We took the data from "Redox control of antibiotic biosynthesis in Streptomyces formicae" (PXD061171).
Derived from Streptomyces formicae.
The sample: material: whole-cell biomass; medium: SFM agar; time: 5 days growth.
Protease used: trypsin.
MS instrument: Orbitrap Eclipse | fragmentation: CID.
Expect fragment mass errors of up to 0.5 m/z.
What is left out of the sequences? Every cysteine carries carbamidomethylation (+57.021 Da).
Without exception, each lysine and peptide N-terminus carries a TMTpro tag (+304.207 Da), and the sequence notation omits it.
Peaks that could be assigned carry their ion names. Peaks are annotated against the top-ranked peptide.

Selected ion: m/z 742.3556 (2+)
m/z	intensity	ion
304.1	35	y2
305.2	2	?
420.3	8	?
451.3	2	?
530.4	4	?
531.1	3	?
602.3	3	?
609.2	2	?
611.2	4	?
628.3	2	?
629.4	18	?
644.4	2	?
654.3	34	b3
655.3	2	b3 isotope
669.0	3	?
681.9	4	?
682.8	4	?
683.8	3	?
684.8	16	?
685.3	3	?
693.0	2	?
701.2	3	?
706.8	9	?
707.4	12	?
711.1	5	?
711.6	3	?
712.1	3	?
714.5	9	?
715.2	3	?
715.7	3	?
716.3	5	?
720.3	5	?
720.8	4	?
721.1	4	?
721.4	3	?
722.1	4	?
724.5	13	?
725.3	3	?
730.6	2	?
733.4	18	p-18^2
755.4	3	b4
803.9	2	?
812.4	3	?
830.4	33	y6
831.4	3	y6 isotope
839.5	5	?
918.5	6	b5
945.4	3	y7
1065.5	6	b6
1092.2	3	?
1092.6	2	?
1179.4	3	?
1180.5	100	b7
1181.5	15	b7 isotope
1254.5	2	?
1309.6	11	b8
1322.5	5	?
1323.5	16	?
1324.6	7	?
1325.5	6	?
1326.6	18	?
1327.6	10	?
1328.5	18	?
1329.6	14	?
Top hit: SFDTYFDER
Certainty: firm, 99%
Chemical formula: C61[13C]7H95N13[15N]2O22
Intensity explained: 48%
Bonds covered: 7 of 8
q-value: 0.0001
From protein: Non-ribosomal peptide synthetase (KY5_0910, A0A291Q341)
Organism: Streptomyces formicae
Measured neutral mass: 1482.697 Da